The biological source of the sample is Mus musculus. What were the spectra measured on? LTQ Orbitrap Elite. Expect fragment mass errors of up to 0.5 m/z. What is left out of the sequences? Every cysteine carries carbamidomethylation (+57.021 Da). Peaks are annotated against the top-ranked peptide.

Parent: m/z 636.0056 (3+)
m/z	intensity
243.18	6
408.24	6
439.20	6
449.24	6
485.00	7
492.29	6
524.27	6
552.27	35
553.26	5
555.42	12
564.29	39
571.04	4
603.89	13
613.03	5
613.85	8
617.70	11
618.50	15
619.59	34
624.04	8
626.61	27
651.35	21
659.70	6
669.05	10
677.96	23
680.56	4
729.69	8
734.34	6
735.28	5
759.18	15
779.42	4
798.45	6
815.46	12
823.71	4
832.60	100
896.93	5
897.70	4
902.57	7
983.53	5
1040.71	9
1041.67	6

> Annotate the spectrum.
y4 at 449.24, y8 at 815.46, y8^2+ at 408.24, y9 +S at 902.57, y11^2+ +PQ at 564.29, y13^2+ +VQ at 677.96, y14^2+ +I at 734.34, b4 at 439.20, b5 +I at 552.27, b6 +V at 651.35, b7 +Q at 779.42, y11-H2O^2+ at 555.42, y13-H2O^2+ at 669.05, a5 at 524.27, y6 or y12-H2O^2+ at 619.59, b5 M+1 at 553.26

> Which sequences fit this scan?
[-17.0265]-QAQQIVQPQSPVAVSQSK
How sure: 99%
Alternative assignments: none found